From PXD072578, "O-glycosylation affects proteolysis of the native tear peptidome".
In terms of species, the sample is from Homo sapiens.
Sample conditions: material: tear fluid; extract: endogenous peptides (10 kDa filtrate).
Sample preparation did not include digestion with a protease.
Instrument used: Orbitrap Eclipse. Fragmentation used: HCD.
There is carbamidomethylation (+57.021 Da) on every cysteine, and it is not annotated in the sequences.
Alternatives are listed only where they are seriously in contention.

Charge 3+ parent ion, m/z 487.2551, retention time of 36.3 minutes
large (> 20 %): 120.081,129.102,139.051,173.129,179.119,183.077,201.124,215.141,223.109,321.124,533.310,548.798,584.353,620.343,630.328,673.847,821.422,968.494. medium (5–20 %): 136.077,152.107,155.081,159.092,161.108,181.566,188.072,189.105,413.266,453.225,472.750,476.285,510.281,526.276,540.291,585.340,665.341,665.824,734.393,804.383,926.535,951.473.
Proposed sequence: LSYKFSNSGSRIT - very high, 99%
Chemical formula: C64H102N18O21 | Calculated mass: 1458.7467 Da | Mass error: -2.2 ppm | Share of listed intensity explained: 50% | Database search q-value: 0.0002 | Protein: Phospholipase A2, membrane associated (PLA2G2A, P14555) | Residues: 84-96 | Protein's organism: Homo sapiens | Precursor neutral mass: 1458.743 Da | Order taken from the database: S10-T13
Peak annotations: 476.285: y4; 533.310: y5; 620.343: y6; 734.393: y7; 821.422: y8; 968.494: y9; 548.798: y10(2+); 630.328: y11(2+); 673.847: y12(2+); 201.124: b2; 215.141: y2-H2O; 804.383: y8-NH3; 951.473: y9-NH3; 540.291: y10-NH3(2+); 665.341: y12-NH3(2+); 173.129: a2; 526.276: internal SYKF; 120.081: imm. F; 136.077: imm. Y